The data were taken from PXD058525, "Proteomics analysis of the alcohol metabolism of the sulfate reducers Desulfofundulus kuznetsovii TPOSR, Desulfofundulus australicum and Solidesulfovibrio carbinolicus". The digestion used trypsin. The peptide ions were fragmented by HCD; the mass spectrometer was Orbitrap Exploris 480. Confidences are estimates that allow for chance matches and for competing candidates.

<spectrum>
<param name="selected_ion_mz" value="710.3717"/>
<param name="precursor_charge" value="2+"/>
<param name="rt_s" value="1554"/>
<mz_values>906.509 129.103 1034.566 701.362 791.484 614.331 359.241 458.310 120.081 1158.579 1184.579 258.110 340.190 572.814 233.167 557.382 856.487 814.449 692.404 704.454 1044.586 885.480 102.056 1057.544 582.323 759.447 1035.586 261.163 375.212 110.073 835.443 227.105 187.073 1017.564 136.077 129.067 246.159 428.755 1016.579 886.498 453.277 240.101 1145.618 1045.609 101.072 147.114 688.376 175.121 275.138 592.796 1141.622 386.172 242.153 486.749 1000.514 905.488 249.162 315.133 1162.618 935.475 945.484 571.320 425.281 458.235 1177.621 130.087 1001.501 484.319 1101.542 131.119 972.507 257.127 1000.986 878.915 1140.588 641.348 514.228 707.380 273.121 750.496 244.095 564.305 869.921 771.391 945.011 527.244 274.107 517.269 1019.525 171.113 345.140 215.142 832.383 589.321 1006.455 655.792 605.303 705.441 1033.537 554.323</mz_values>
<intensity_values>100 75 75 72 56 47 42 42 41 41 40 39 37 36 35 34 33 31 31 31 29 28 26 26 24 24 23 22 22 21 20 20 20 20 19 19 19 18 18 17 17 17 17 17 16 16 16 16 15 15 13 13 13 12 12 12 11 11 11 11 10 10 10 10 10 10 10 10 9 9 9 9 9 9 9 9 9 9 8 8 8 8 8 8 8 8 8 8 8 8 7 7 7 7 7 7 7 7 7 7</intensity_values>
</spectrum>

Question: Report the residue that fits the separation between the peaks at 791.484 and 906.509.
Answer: The spacing comes out at 115.025. That corresponds to aspartate (D), residue mass 115.027.

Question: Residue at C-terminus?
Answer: Arginine [R].

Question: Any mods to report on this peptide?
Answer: No, none to report.

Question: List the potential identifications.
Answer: AGEQQDSFVVLAR (near certain, 99%)

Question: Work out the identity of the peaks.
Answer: [(175.121, "y1+"), (246.159, "y2+"), (359.241, "y3+"), (458.310, "y4+"), (557.382, "y5+"), (704.454, "y6+"), (791.484, "y7+"), (906.509, "y8+"), (1034.566, "y9+"), (1162.618, "y10+"), (129.067, "b2+"), (258.110, "b3+"), (386.172, "b4+"), (514.228, "b5+"), (1016.579, "y9-H2O+"), (1145.618, "y10-NH3+"), (572.814, "y10-H2O++"), (240.101, "b3-H2O+"), (101.072, "a2+"), (701.362, "precursor-H2O++"), (315.133, "internal GEQ"), (102.056, "immonium E"), (120.081, "immonium F")]

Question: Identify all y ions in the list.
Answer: y1, y2, y3, y4, y5, y6, y7, y8, y9 and y10.

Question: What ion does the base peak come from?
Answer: The m/z 906.509 peak is y8+, meaning the last 8 residues (DSFVVLAR), charge 1+.

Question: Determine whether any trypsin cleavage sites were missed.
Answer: Zero.

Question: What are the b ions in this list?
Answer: b2, b3, b4 and b5.